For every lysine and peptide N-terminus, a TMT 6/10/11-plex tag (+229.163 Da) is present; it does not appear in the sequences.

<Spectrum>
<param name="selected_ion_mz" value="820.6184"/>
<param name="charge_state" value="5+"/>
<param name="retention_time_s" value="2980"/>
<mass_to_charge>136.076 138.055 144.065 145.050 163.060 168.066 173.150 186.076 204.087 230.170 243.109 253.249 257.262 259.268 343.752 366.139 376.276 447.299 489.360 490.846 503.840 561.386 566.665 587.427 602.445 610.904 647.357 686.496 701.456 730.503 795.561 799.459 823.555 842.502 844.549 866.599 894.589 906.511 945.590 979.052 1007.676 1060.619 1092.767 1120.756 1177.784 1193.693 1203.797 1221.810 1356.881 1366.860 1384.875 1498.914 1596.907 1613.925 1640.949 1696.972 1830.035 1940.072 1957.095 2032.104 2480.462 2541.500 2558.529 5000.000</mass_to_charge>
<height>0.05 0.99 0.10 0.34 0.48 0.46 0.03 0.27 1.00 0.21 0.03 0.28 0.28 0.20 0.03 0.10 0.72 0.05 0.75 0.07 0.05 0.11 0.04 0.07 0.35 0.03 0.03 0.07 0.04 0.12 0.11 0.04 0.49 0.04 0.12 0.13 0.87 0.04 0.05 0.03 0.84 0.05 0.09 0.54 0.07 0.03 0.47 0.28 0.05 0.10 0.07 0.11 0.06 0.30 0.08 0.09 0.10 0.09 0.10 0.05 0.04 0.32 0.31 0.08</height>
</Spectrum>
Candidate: no peptide assigned

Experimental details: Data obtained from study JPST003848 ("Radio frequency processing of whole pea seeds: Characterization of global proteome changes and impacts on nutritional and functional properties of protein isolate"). Sample from Lathyrus oleraceus subsp. oleraceus. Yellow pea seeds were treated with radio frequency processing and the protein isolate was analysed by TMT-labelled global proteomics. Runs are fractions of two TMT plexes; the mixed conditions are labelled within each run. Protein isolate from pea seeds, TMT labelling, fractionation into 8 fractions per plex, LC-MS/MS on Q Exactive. Conditions of this sample: material: seed protein isolate. Digestion protease: trypsin. The mass spectrometer was Q Exactive.